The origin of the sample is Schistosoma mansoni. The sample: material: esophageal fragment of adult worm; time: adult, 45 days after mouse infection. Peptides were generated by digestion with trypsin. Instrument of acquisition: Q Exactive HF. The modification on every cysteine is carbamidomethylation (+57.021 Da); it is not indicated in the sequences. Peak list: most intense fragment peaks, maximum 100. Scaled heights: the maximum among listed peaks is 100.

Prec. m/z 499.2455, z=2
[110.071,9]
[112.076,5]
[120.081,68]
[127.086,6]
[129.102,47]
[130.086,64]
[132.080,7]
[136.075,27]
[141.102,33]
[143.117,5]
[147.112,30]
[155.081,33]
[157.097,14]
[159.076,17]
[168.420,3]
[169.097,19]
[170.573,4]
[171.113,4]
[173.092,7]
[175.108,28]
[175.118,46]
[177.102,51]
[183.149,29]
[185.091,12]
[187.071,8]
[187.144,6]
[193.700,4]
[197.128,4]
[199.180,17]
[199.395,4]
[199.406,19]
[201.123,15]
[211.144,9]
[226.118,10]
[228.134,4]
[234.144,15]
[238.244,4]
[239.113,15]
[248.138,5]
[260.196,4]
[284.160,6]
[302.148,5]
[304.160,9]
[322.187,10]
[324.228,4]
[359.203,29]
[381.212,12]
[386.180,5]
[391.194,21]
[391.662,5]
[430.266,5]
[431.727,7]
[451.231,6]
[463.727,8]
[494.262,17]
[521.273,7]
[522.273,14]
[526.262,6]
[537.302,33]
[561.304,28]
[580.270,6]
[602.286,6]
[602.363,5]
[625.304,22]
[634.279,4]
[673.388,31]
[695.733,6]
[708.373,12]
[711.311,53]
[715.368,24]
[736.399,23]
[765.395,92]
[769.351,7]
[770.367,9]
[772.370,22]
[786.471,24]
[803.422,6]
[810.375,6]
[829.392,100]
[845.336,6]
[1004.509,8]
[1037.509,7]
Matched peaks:
- Imm-F, 120.081
- y1-18, 129.102
- y1-17, 130.086
- a2, 141.102
- y1, 147.112
- b2, 169.097
- b3, 226.118
- y2, 260.196
- PGF internal, 302.148
- y4-64, 430.266
- y8-64^2, 431.727
- y8^2, 463.727
- y4, 494.262
- y5-64, 561.304
- y5, 625.304
- y6-64, 708.373
- y7-64, 765.395
- y6, 772.370
- y7, 829.392
Top hit: APGFMSM[Oxidation]LK - almost certain
Modified residues: oxidation on M7 | Molecular formula: C44H72N10O12S2 | Monoisotopic mass: 996.4773 Da | Backbone bonds with an ion: 7 of 8 | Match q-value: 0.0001 | Protein: T-complex protein 1 subunit theta (G4VPS5) | Position in protein: 8-16 | Neutral mass: 996.476 Da | Order taken from the database: S6-M7
Likely interfering peptide: DAVMEEFR, 2+, precursor 498.73. Ions: y1 175.118, b2 187.071, y2 322.187, y3 451.231, y4 580.270, y5 711.311, y6 810.375